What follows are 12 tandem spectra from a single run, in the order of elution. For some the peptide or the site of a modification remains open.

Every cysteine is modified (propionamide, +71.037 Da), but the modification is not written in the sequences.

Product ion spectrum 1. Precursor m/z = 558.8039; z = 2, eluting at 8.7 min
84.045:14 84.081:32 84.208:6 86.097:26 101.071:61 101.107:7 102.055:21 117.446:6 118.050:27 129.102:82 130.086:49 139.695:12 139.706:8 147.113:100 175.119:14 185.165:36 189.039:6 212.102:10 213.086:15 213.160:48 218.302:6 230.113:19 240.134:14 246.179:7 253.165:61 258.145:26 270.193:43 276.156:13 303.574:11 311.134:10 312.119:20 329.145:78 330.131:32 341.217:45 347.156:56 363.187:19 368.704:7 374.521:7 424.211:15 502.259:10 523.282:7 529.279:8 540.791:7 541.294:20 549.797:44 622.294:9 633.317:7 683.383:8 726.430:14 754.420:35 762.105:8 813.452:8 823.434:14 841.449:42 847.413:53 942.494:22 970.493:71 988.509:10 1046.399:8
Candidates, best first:
1. IRPQTSASEK - 0.99
Share of listed intensity explained: 66%
Protein match: Peroxiredoxin-like 2A (PRXL2A, Q3ZBK2)
Location: 208-217
Neutral mass: 1115.593 Da
Ion assignments: y1 +K (147.113); y2 +E (276.156); y3 +S (363.187); y8 (847.413); y8 2+ (424.211); y9 2+ +R (502.259); b2 +IR (270.193); b6 (683.383); b7 +A (754.420); b8 +S (841.449); b9 +E (970.493); y1-H2O (129.102); y1-NH3 (130.086); y2-H2O (258.145); b2-NH3 (253.165); b7-H2O 2+ (368.704); b8-H2O (823.434); a8 (813.452); a9 (942.494); precursor-H2O 2+ (549.797); int QT-H2O (212.102); int QT (230.113); int TSAS (347.156); Imm-E-H2O (84.045); Imm-K-NH3 (84.081); Imm-L/I (86.097); Imm-Q (101.071); Imm-K (101.107); Imm-E (102.055)

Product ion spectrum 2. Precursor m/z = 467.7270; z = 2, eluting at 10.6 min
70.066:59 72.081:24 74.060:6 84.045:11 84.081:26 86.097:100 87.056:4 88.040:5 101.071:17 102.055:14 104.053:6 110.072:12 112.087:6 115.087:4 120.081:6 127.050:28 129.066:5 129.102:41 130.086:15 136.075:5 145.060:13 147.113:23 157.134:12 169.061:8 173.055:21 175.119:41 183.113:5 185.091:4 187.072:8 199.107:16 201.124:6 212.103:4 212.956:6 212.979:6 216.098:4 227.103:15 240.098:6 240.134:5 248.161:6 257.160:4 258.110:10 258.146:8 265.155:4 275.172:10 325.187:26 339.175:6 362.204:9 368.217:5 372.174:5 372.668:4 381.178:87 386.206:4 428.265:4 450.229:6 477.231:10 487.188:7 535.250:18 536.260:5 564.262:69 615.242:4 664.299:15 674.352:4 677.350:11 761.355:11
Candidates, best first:
1. EGAISDNTK - 0.99
Share of listed intensity explained: 41%
Protein match: Mitogen-activated protein kinase 7 (MAPK7, A5PKJ4)
Location: 468-476
Neutral mass: 933.439 Da
Ion assignments: y1 +K (147.113); y2 +T (248.161); y3 +N (362.204); y4 +D (477.231); y5 +S (564.262); y6 +I (677.350); y6 2+ (339.175); b2 +EG (187.072); b3 +A (258.110); y1-H2O (129.102); y1-NH3 (130.086); b2-H2O (169.061); b3-H2O (240.098); a1 (102.055); Imm-T (74.060); Imm-E-H2O (84.045); Imm-K-NH3 (84.081); Imm-L/I (86.097); Imm-N (87.056); Imm-D (88.040)

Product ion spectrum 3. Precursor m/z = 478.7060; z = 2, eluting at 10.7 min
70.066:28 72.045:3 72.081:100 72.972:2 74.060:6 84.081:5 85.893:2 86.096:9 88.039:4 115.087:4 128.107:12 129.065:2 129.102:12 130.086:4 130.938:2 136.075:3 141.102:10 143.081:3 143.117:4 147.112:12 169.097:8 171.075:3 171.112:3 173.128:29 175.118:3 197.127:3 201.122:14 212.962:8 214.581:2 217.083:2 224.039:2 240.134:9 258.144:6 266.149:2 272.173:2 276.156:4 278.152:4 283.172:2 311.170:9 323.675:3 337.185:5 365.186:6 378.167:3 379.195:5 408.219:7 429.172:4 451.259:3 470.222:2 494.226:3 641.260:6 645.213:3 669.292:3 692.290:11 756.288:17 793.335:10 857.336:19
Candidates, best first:
1. VTDM(+15.99)ESMK - 0.99
Share of listed intensity explained: 59%
Protein match: Phospholipase B-like 1 (PLBD1, Q9GL30)
Location: 441-448
Neutral mass: 955.397 Da
Ion assignments: y1 +K (147.112); y2 +M (278.152); y3 +S (365.186); y4 +E (494.226); y5 +M(+15.99) (641.260); y6 +D (756.288); y7 +T (857.336); y7 2+ (429.172); b2 +VT (201.122); y1-H2O (129.102); y1-NH3 (130.086); y6-CH4SO (692.290); y7-CH4SO (793.335); a2 (173.128); int TD (217.083); Imm-V (72.081); Imm-T (74.060); Imm-K-NH3 (84.081); Imm-D (88.039)

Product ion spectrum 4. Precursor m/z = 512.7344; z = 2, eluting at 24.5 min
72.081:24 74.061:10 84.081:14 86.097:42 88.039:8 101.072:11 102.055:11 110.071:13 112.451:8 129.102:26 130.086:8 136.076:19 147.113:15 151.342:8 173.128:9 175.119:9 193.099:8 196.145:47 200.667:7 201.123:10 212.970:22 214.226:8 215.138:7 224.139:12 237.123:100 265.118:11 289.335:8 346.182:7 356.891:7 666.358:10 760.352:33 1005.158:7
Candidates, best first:
1. TYGYTYEK - 0.80
2. another sequence or form - 0.20
Neutral mass: 1023.454 Da
Ion assignments: y1 +K (147.113); y6 (760.352); b2 +TY (265.118); y1-H2O (129.102); y1-NH3 (130.086); a1 (74.061); a2 (237.123); Imm-K-NH3 (84.081); Imm-E (102.055); Imm-Y (136.076)

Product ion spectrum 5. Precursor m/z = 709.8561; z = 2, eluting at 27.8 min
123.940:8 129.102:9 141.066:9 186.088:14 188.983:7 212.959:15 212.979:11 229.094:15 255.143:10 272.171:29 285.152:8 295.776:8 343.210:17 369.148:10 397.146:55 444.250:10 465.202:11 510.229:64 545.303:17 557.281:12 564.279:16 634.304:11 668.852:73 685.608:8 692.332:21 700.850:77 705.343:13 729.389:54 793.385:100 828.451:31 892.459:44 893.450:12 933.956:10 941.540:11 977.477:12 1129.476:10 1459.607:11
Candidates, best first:
1. QGGGNLVTM(+15.99)TTAPR - 0.99
Share of listed intensity explained: 67%
Protein match: Amine oxidase [copper-containing] 3 (AOC3, Q9TTK6)
Location: 203-216
Neutral mass: 1417.698 Da
Ion assignments: y2 +PR (272.171); y3 +A (343.210); y4 +T (444.250); y5 +T (545.303); y6 +M(+15.99) (692.332); y7 +T (793.385); y8 +V (892.459); b2 +QG (186.088); y2-NH3 (255.143); y7-CH4SO (729.389); y8-CH4SO (828.451); y9-CH4SO (941.540); b5-NH3 (397.146); b6-NH3 (510.229); precursor-H2O 2+ (700.850); int GGN (229.094)

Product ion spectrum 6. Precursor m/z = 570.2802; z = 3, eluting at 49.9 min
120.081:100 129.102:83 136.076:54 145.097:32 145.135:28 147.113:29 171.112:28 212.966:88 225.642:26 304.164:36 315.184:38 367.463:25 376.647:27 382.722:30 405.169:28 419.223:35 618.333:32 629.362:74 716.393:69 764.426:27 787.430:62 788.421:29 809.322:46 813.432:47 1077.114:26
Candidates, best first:
1. TADM(+15.99)AVM(+15.99)GLASPLNTGK - 0.90
Share of listed intensity explained: 43%
Protein match: Collagen type XV alpha 1 chain (COL15A1, F1MUC5)
Location: 1339-1355
Neutral mass: 1707.819 Da
Ion assignments: y1 +K (147.113); y4 +NTG (419.223); y6 +PL (629.362); y6 2+ (315.184); y7 +S (716.393); y8 +A (787.430); b8 (809.322); y1-H2O (129.102); a2 (145.097)

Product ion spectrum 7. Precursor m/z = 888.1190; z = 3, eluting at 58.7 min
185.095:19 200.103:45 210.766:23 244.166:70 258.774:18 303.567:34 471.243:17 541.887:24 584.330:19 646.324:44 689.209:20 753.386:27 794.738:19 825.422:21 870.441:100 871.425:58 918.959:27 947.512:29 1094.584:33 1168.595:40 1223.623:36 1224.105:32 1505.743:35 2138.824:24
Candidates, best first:
1. AQQGSLEIDKSPEGQFTQLM(+15.99)TLPK - 0.60
2. another sequence or form - 0.40
Neutral mass: 2661.335 Da
Ion assignments: y2 +PK (244.166); y8 (947.512); y9 +F (1094.584); y13 (1505.743); y13 2+ (753.386); b2 +AQ (200.103); y22-NH3 2+ (1223.623); int LEID (471.243)

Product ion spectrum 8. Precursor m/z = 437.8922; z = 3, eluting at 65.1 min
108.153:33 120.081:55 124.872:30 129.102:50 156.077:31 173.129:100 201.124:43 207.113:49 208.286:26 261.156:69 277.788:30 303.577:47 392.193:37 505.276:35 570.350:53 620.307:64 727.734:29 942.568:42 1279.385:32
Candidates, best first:
1. SLSFASVDLMNK - 0.90
Share of listed intensity explained: 53%
Protein match: Acyl-coenzyme A thioesterase 13 (ACOT13, F6QGE6)
Location: 195-206
Neutral mass: 1310.655 Da
Ion assignments: y2 +NK (261.156); y3 +M (392.193); y4 +L (505.276); y5 +D (620.307); b2 +SL (201.124); y1-H2O (129.102); a2 (173.129); Imm-F (120.081)

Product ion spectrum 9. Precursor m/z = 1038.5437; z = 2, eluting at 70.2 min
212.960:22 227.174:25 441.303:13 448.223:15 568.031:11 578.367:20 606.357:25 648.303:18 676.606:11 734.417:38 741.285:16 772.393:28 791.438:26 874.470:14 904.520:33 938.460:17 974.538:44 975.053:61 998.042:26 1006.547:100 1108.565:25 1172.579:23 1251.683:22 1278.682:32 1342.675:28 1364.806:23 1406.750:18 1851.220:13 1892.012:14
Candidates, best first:
1. LLIEHQGISFLLAEM(+15.99)AM(+15.99)K - 0.90
Share of listed intensity explained: 62%
Protein match: Medium-chain specific acyl-CoA dehydrogenase, mitochondrial (ACADM, Q3SZB4)
Location: 312-329
Neutral mass: 2075.073 Da
Ion assignments: y8 (938.460); y10 +SF (1172.579); y12 +GI (1342.675); b2 +LL (227.174); b5 +IEH (606.357); b6 +Q (734.417); b7 +G (791.438); b8 +I (904.520); b12 (1364.806); y4-CH4SO (448.223); y6-CH4SO (648.303); y8-CH4SO (874.470); y10-CH4SO (1108.565); b9-NH3 (974.538); a5 (578.367); precursor-CH4SO 2+ (1006.547)

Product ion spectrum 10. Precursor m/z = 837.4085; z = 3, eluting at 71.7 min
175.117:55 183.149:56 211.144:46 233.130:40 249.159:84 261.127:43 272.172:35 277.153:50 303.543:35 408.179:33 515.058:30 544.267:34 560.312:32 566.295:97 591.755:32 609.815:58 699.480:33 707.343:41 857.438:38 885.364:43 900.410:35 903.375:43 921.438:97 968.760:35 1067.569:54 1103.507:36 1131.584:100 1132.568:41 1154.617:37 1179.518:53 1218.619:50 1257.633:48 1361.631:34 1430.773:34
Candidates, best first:
1. IYPEEM(+15.99)IETGISPIDVM(+15.99)NSIAR - 0.90
Share of listed intensity explained: 63%
Protein match: V-type proton ATPase subunit B, kidney isoform (ATP6V1B1, P31407)
Location: 158-179
Neutral mass: 2509.204 Da
Ion assignments: y1 +R (175.117); y5 (560.312); y6 +M(+15.99) (707.343); y8 +DV (921.438); y10 +PI (1131.584); y10 2+ (566.295); y11 +S (1218.619); y11 2+ (609.815); b2 +IY (277.153); b10 (1179.518); y11-CH4SO (1154.617); y16-H2O 2+ (857.438); b12-H2O (1361.631); a2 (249.159); int PI-CO (183.149); int PI (211.144); int M(+15.99)I-CO (233.130); int M(+15.99)I (261.127)

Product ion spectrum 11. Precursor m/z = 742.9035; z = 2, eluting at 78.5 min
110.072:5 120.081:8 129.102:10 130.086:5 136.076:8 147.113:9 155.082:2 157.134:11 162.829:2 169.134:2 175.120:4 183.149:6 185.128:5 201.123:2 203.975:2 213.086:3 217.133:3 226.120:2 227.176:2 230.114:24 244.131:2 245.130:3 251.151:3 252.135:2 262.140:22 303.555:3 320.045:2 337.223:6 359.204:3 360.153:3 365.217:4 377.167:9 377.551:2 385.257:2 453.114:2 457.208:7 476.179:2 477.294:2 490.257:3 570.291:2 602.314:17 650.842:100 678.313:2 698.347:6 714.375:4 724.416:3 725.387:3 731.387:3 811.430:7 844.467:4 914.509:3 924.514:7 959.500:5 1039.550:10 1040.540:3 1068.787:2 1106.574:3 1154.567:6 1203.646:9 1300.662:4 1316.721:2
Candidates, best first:
1. AIPPFDIQIIDDK - 0.99
Share of listed intensity explained: 65%
Protein match: Acyl-coenzyme A synthetase ACSM1, mitochondrial (ACSM1, Q9BEA2)
Location: 392-404
Neutral mass: 1483.792 Da
Ion assignments: y1 +K (147.113); y2 +D (262.140); y3 +D (377.167); y4 +I (490.257); y6 +QI (731.387); y7 +I (844.467); y8 +D (959.500); y9 +F (1106.574); y10 +P (1203.646); y10 2+ (602.314); y11 +P (1300.662); y11 2+ (650.842); b2 +AI (185.128); y1-H2O (129.102); y1-NH3 (130.086); y2-H2O (244.131); y6-NH3 (714.375); a2 (157.134); int PF-CO (217.133); int II (227.176); int PF (245.130); int PFD (360.153); int PPFD (457.208); int PPFDI (570.291); int PPFDIQ (698.347); Imm-F (120.081)

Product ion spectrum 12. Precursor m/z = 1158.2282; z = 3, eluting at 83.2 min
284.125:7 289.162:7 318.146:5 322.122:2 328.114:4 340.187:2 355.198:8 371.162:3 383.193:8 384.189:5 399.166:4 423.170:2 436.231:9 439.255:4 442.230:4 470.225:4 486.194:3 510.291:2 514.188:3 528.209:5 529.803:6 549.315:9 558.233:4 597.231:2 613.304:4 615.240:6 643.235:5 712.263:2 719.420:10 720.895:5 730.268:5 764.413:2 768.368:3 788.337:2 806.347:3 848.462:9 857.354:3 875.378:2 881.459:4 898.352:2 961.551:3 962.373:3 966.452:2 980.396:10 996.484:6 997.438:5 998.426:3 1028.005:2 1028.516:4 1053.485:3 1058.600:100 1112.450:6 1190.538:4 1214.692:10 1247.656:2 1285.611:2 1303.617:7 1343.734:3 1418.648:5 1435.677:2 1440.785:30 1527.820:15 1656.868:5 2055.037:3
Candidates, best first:
1. FCTPASQCPIIDPDWESPEGVPIEGIIFGGR - 0.99
Share of listed intensity explained: 78%
Protein match: Phosphoenolpyruvate carboxykinase, cytosolic [GTP] (PCK1, Q8HYZ4)
Location: 406-436
Neutral mass: 3471.663 Da
Ion assignments: y3 +GGR (289.162); y4 +F (436.231); y5 +I (549.315); y7 +GI (719.420); y8 +E (848.462); y9 +I (961.551); y10 +P (1058.600); y10 2+ (529.803); y12 +GV (1214.692); y13 +E (1343.734); y14 +P (1440.785); y14 2+ (720.895); y15 +S (1527.820); y15 2+ (764.413); y16 +E (1656.868); y19 +PDW (2055.037); y19 2+ (1028.005); b2 +FC (322.122); b3 +T (423.170); b7 (806.347); b8 +C (980.396); b10 +PI (1190.538); b11 +I (1303.617); b12 +D (1418.648); b7-H2O (788.337); b11-H2O (1285.611); int PEG (284.125); int DPD (328.114); int PIE (340.187); int PEGV (383.193); int PASQ (384.189); int PDW (399.166); int PIID (439.255); int PIEGI (510.291); int PDWE (528.209); int PASQC (558.233); int PDWES (615.240); y19 2+ 13C (1028.516)

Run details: Species sampled: Bos taurus. The sample: strain: German Holstein; material: kidney cortex and medulla; medium: total mixed ration, 15% crude protein. enzyme=trypsin. The experiment used Q Exactive HF as its mass spectrometer.